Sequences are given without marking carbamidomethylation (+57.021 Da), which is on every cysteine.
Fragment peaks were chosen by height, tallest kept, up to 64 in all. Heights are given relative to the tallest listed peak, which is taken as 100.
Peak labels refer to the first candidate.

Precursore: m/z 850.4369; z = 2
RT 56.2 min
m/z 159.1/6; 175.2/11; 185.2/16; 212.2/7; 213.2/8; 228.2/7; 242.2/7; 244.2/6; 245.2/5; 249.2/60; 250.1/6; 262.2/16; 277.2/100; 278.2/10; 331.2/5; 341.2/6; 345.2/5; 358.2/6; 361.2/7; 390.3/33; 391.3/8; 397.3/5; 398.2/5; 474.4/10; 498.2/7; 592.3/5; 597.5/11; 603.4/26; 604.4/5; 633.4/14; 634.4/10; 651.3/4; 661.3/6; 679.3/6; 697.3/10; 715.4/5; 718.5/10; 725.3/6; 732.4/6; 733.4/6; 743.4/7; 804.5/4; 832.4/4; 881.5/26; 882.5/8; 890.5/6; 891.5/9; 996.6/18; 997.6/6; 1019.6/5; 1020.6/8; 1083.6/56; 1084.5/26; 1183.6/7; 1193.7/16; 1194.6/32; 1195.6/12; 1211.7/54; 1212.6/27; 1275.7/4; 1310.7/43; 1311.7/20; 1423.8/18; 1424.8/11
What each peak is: y1 175.2; y2-H2O 244.2; a2 249.2; y2 262.2; b2 277.2; y3 361.2; b3 390.3; b3 iso1 391.3; y4 474.4; y10-H2O++ 597.5; y5 603.4; y5 iso1 604.4; y6 718.5; y7 881.5; y7 iso1 882.5; y8 996.6; y8 iso1 997.6; y9 1083.6; y9 iso1 1084.5; y10-H2O 1193.7; y10-NH3 1194.6; y10-NH3 iso1 1195.6; y10 1211.7; y10 iso1 1212.6; y11 1310.7; y11 iso1 1311.7; y12 1423.8; y12 iso1 1424.8
Ranked matches: {"LYLVQSDYDELVSR": "99%"}
Chemical formula: C76H118N18O26 | Error: +7.5 ppm | Explained intensity: 73% | Cleavages seen: 12 of 13 | Protein match: Acetyl-CoA carboxylase, putative (Tb08.10K10.720, Q57YR7) | Residues: 1595-1608 | Neutral mass: 1698.859 Da | Cleavage: one end was not made by the enzyme

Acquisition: Origin (species): Trypanosoma brucei. The sample: strain: procyclic form 29-13; material: mitochondrial extract; extract: streptavidin pulldown of biotinylated proteins; genotype: parental (no TurboID). The proteins were cleaved with trypsin. Data were collected with HCD fragmentation on Orbitrap Fusion Lumos. Fragment masses are of low resolution, good to about 0.5 m/z.